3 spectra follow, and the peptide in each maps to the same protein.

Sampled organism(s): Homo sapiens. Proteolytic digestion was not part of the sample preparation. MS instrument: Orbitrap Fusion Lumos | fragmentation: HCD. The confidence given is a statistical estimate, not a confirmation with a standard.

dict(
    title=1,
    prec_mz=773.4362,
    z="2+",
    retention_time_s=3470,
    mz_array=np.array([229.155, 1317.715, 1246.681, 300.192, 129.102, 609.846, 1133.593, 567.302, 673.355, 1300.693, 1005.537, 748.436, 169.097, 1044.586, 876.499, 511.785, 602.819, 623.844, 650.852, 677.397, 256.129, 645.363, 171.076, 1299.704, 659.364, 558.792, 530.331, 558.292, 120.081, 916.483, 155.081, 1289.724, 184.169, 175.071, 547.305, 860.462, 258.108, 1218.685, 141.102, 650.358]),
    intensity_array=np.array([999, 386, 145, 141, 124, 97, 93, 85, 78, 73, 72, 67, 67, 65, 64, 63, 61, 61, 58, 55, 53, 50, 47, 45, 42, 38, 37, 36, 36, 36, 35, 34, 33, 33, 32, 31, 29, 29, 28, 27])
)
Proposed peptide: SSVKKFAQEQIAPL
ID confidence: high
Marked peaks:
- 229.155: y2
- 1317.715: b12
- 1246.681: b11
- 300.192: y3
- 1133.593: b10
- 567.302: b10^2+
- 1300.693: b12-17
- 1005.537: b9
- 748.436: b7
- 169.097: int(AP)
- 876.499: b8
- 623.844: b11^2+
- 650.852: b12-17^2+
- 677.397: b6
- 256.129: b3-18
- 1299.704: b12-18
- 659.364: b12^2+
- 558.792: b10-17^2+
- 530.331: b5
- 558.292: b10-18^2+
- 120.081: F immonium
- 1289.724: a12
- 175.071: b2
- 258.108: int(QE)
- 1218.685: a11
- 141.102: int(AP-28)
- 650.358: b12-18^2+

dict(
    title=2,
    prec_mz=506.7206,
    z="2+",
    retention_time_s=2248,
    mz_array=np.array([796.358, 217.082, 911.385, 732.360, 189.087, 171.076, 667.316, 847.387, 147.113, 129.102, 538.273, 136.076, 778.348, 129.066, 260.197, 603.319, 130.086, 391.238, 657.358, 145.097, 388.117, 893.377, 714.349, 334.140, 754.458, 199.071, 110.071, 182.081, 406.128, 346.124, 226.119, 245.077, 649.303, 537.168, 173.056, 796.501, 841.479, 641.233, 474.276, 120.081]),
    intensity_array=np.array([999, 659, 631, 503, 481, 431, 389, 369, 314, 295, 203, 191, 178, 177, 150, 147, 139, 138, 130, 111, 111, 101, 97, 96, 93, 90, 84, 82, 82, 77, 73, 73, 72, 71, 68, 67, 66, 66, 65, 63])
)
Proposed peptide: TDEEM[Oxidation]MIK
ID confidence: fairly high
Other candidates: TDEEMM[Oxidation]IK (very low)
Marked peaks under the best match:
- 796.358: y6
- 217.082: b2
- 911.385: y7
- 732.360: y6-64
- 189.087: a2
- 667.316: y5
- 847.387: y7-64
- 147.113: y1
- 129.102: y1-18
- 538.273: y4
- 778.348: y6-18
- 260.197: y2
- 603.319: y5-64
- 130.086: y1-17
- 391.238: y3
- 388.117: int(EEM[Oxidation]-18)
- 893.377: y7-18
- 199.071: b2-18
- 406.128: int(EEM[Oxidation])
- 346.124: b3
- 245.077: int(DE)
- 649.303: y5-18
- 537.168: int(EEM[Oxidation]M)
- 474.276: y4-64

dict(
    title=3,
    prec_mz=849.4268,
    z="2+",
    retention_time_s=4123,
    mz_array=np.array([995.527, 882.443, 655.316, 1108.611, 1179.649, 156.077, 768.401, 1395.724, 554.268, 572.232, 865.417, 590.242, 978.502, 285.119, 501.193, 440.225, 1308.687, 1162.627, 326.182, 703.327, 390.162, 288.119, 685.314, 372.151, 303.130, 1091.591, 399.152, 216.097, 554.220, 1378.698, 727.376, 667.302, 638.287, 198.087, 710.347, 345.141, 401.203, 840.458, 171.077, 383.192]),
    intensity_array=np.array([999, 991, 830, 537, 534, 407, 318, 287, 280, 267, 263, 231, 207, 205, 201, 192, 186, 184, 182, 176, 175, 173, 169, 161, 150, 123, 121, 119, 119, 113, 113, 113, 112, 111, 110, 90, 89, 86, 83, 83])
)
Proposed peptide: SSQSEALLNITNNGIH
ID confidence: high
Marked peaks:
- 995.527: y9
- 882.443: y8
- 655.316: y6
- 1108.611: y10
- 1179.649: y11
- 156.077: y1
- 768.401: y7
- 1395.724: y13
- 554.268: y5
- 572.232: b6-18
- 865.417: y8-17
- 590.242: b6
- 978.502: y9-17
- 285.119: b3-18
- 501.193: b5-18
- 440.225: y4
- 1308.687: y12
- 1162.627: y11-17
- 326.182: y3
- 703.327: b7
- 390.162: b4
- 288.119: int(SEA)
- 685.314: b7-18
- 372.151: b4-18
- 303.130: b3
- 1091.591: y10-17
- 216.097: int(SQ)
- 1378.698: y13-17
- 638.287: y6-17
- 198.087: int(SQ-18)
- 345.141: int(QSE)
- 401.203: int(SEAL)

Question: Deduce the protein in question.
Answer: Short/branched chain specific acyl-CoA dehydrogenase, mitochondrial (ACADSB, P45954).

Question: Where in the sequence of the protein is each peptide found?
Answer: SSQSEALLNITNNGIH (35-50), TDEEMMIK (58-65), SSVKKFAQEQIAPL (66-79).

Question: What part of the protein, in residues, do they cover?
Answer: 9%, that is 38 of 432 residues.